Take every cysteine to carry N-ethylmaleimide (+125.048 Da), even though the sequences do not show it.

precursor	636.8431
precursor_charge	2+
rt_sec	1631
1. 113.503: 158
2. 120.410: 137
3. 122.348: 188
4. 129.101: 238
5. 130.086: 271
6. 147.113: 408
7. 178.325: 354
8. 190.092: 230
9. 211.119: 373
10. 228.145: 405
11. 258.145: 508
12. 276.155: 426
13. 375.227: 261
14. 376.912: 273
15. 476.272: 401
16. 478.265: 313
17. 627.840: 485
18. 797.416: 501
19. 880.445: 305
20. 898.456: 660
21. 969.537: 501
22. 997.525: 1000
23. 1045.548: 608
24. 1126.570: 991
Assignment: ARPEITETVEK, probability 0.99
PTMs: none | Chemical formula: C54H93N15O20 | Calculated mass: 1271.6721 Da | Mass error: -0.4 ppm | Intensity explained: 83% | Backbone bonds with an ion: 5 of 10 | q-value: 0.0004
Fragment assignments: 147.11 = y1; 276.16 = y2; 375.23 = y3; 476.27 = y4; 1045.55 = y9; 228.15 = b2; 797.42 = b7; 898.46 = b8; 997.53 = b9; 1126.57 = b10; 129.10 = y1-H2O; 130.09 = y1-NH3; 258.15 = y2-H2O; 211.12 = b2-NH3; 880.45 = b8-H2O; 969.54 = a9; 627.84 = parent-H2O(2+)

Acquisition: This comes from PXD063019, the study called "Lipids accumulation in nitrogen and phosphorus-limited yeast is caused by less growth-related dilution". The study's record names Yarrowia lipolytica and Rhodotorula toruloides. Recorded for this sample: strain: IFO0880; material: cells; method: label-free data-dependent acquisition, Orbitrap Fusion Lumos. The peptides come from proteins digested with trypsin. Dissociation method: HCD.